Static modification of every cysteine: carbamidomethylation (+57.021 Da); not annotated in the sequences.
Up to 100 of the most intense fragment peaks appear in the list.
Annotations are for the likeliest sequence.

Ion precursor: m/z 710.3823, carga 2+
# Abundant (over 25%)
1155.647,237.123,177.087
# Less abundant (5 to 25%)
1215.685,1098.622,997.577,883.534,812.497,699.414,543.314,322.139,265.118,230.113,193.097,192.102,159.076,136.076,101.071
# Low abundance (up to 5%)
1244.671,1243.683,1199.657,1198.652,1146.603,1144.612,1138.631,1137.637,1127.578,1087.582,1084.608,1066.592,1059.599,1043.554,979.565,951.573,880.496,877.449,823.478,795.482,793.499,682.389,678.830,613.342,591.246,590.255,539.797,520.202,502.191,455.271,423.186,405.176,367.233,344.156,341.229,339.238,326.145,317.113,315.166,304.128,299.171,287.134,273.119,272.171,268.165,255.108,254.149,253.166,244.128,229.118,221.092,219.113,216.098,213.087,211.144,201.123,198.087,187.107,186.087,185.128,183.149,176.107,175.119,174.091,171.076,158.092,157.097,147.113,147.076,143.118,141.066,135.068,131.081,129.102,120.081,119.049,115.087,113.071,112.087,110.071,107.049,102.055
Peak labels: 112.09: imm. R-NH3 | 129.10: GV-CO internal | 136.08: imm. Y | 157.10: GV internal | 158.09: NA-CO internal | 159.08: y2-H2O+ | 177.09: y2+ | 183.15: PI-CO internal | 185.13: AI internal | 186.09: NA internal | 187.11: VS internal | 193.10: YG-CO internal | 198.09: TN-H2O internal | 211.14: PI internal | 216.10: TN internal | 221.09: YG internal | 237.12: a2+ | 244.13: GVS internal | 255.11: GTN-H2O internal | 265.12: b2+ | 268.17: PIG internal | 273.12: GTN internal | 287.13: TNA internal | 299.17: NAI internal | 304.13: b3-H2O+ | 315.17: y4-H2O+ | 322.14: b3+ | 341.23: AIR internal | 344.16: GTNA internal | 367.23: PIGV internal | 405.18: b4-H2O+ | 423.19: b4+ | 455.27: NAIR internal | 520.20: b5-NH3+ | 543.31: y6+ | 590.26: b6-H2O+ | 613.34: b12-H2O++ | 682.39: y7-NH3+ | 699.41: y7+ | 812.50: y8+ | 877.45: b8+ | 883.53: y9+ | 979.57: y10-H2O+ | 997.58: y10+ | 1059.60: a10+ | 1087.58: b10+ | 1098.62: y11+ | 1127.58: b11-NH3+ | 1137.64: y12-H2O+ | 1138.63: y12-H2O+ 13C | 1144.61: b11+ | 1155.65: y12+ | 1215.69: a12+ | 1243.68: b12+
ID: TYGTNAIRPIGVSA
Chance of being right: 99%
Next best: none
Error: -1.2 ppm; Explained intensity: 79%; Bond coverage: 10 of 13; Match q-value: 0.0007; Protein's organism: Synechococcus elongatus; Observed mass: 1418.750 Da; Specificity: one end was not made by the enzyme; Stretches of unproven order: T1-Y2, P9-I10, S13-A14

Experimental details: The sample was prepared from Synechococcus elongatus PCC 7942 = FACHB-805. Enzyme used for proteolysis: trypsin. Data acquired on Q Exactive.